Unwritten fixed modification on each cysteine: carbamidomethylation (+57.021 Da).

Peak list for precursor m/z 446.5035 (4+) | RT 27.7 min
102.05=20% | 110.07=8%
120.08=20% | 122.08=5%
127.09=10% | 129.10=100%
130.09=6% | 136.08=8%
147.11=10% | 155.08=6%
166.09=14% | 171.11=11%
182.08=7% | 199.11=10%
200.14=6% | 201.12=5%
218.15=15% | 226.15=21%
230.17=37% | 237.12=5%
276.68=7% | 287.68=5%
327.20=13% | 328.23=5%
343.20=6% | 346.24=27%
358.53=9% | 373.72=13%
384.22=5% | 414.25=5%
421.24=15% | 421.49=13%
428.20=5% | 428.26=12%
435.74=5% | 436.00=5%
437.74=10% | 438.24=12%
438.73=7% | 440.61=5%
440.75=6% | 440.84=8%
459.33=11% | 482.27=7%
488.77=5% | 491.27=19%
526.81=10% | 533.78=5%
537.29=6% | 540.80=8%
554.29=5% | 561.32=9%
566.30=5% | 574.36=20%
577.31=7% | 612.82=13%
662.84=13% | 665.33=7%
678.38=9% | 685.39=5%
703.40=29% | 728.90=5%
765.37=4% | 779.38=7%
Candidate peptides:
1. TPKTPKGPSSVEDIKAK (confident, 99%)
Modifications: none
Elemental formula: C78H135N21O26
Calculated monoisotopic mass: 1781.9887 Da
Precursor mass error: -2.1 ppm
Matched intensity: 68%
Species: Homo sapiens
Precursor neutral mass: 1781.985 Da
Peak assignments: 102.05 = imm E, 127.09 = GP-CO internal, 129.10 = y1-H2O+, 130.09 = y1-NH3+, 147.11 = y1+, 155.08 = GP internal, 171.11 = a2+, 199.11 = b2+, 200.14 = y2-H2O+, 201.12 = y2-NH3+, 218.15 = y2+, 226.15 = PK internal, 230.17 = y4++, 287.68 = y5++, 327.20 = b3+, 343.20 = y6-H2O++, 346.24 = y3+, 358.53 = y10+++, 384.22 = TPKG internal, 421.24 = y16++++, 421.49 = y16++++ iso1, 459.33 = y4+, 482.27 = b10-H2O++, 488.77 = y9++, 491.27 = b10++, 540.80 = b11++, 554.29 = PKGPSS internal, 561.32 = y16+++, 574.36 = y5+, 662.84 = b13++, 678.38 = y13++, 685.39 = y6-H2O+, 703.40 = y6+, 728.90 = y14++

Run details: The analysed material came from Homo sapiens. Protease for the digest: trypsin. Method used for fragmentation: HCD.